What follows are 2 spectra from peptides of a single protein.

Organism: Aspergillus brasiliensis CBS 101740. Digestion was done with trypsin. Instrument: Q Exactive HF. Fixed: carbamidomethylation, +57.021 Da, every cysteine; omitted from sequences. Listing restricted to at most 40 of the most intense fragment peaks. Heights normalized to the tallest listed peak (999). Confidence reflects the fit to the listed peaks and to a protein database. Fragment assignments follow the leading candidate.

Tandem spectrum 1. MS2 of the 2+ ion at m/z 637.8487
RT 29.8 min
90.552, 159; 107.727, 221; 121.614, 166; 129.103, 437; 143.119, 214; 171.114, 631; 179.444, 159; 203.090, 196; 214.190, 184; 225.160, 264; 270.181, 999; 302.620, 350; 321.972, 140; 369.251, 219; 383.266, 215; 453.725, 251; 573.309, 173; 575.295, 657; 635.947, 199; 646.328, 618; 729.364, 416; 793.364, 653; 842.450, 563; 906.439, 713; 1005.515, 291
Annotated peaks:
- 575.295: y(6)
- 646.328: y(7) +A
- 793.364: y(8) +M[Oxidation]
- 906.439: y(9) +L
- 453.725: y(9)²⁺
- 1005.515: y(10) +V
- 171.114: b(2) +VA
- 270.181: b(3) +V
- 369.251: b(4) +V
- 729.364: y(8)-CH4SO
- 842.450: y(9)-CH4SO
- 143.119: a(2)
- 383.266: AVVL internal
Suggested sequence: VAVVLM[Oxidation]AGGQGTR, firm, 99%

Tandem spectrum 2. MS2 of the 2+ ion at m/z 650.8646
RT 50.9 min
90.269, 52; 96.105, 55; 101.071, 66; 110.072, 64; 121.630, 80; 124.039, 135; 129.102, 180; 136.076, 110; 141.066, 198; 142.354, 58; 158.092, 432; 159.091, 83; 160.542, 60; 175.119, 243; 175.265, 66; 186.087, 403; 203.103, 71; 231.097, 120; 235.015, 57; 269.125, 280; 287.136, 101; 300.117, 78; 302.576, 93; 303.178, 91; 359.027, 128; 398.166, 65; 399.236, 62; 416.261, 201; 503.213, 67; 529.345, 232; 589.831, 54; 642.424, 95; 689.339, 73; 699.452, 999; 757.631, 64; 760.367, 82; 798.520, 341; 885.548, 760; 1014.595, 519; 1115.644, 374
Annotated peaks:
- 175.119: y(1) +R
- 303.178: y(2) +Q
- 416.261: y(3) +L
- 529.345: y(4) +I
- 642.424: y(5) +L
- 699.452: y(6) +G
- 798.520: y(7) +V
- 885.548: y(8) +S
- 1014.595: y(9) +E
- 1115.644: y(10) +T
- 186.087: b(2) +NA
- 287.136: b(3) +T
- 503.213: b(5) +ES
- 399.236: y(3)-NH3
- 269.125: b(3)-H2O
- 398.166: b(4)-H2O
- 158.092: a(2)
- 203.103: TE-CO internal
- 231.097: TE internal
- 101.071: imm. Q
Suggested sequence: NATESVGLILQR, firm, 99%

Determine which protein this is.
UDP-N-acetylglucosamine diphosphorylase (ASPBRDRAFT_48891, A0A1L9U4I9).

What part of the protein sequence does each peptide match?
VAVVLMAGGQGTR (127-139), NATESVGLILQR (308-319).

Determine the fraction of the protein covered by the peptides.
25 of the 507 residues, or 5%.